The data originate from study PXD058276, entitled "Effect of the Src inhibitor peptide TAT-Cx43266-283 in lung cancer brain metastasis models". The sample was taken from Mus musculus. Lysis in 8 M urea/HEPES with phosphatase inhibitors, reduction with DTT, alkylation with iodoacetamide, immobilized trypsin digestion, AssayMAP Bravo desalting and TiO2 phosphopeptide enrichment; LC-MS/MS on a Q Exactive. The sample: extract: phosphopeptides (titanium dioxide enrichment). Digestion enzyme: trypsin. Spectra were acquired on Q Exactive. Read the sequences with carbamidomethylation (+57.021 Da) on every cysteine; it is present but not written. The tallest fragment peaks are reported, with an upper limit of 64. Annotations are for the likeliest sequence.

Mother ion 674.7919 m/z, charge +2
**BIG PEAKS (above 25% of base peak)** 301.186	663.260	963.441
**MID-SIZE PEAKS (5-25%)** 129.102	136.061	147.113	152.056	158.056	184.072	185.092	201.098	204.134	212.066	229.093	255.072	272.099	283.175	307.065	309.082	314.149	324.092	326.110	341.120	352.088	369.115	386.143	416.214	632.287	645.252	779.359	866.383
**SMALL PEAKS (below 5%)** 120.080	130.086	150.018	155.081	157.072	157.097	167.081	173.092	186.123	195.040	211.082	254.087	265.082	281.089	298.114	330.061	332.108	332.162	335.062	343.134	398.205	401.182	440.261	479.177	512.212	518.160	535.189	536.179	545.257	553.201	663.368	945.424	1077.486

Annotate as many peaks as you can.
* 147.11 = y1
* 204.13 = y2
* 301.19 = y3
* 416.21 = y4
* 545.26 = y5
* 632.29 = y6
* 779.36 = y7
* 866.38 = y8
* 963.44 = y9
* 1077.49 = y10
* 158.06 = b1
* 272.10 = b2
* 386.14 = b3
* 129.10 = y1-H2O
* 130.09 = y1-NH3
* 186.12 = y2-H2O
* 283.18 = y3-H2O
* 398.21 = y4-H2O
* 945.42 = y9-H2O
* 254.09 = b2-H2O
* 255.07 = b2-NH3
* 369.12 = b3-NH3
* 553.20 = b5-NH3
* 155.08 = int PG
* 157.10 = int PS-CO
* 167.08 = int PS-H2O
* 185.09 = int PS
* 201.10 = int NN-CO
* 229.09 = int NN
* 314.15 = int PSF-H2O
* 332.11 = int SED
* 332.16 = int PSF
* 479.18 = int FSED
* 663.26 = int PSFSED
* 120.08 = imm(F)

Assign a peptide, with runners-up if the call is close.
(carb)-NNNPSFSEDPGK
ID confidence: 0.85
Close rivals: -

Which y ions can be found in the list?
y1, y2, y3, y4, y5, y6, y7, y8, y9 and y10.